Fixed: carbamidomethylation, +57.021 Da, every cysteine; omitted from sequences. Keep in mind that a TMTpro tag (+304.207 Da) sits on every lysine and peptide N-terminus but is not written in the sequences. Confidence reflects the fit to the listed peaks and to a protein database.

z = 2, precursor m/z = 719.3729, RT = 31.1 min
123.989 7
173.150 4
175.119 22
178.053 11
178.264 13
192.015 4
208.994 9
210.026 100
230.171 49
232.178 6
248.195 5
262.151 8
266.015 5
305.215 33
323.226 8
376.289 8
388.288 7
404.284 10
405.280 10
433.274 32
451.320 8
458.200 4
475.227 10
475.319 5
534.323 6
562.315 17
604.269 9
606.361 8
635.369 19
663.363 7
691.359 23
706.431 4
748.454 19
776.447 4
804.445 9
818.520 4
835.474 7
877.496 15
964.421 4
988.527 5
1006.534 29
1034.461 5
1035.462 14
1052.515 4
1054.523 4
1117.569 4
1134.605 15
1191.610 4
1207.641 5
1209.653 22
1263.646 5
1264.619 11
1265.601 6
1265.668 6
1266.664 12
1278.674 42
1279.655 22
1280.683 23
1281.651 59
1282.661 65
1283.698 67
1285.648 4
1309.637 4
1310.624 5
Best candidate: VAMVEENGER 90%
Precursor mass error: +4.1 ppm | Explained intensity: 12% | Precursor neutral mass: 1436.731 Da
What each peak is: 175.119 is y1, 475.227 is y4, 604.269 is y5, 1034.461 is y9, 404.284 is b1, 475.319 is b2, 606.361 is b3, 458.200 is y4-NH3, 376.289 is a1, 305.215 is whole tag

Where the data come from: Origin (species): Mus musculus. Recorded for this sample: material: heart. Enzymatic digestion was performed using trypsin. Run on Orbitrap Fusion Lumos, fragmented with HCD.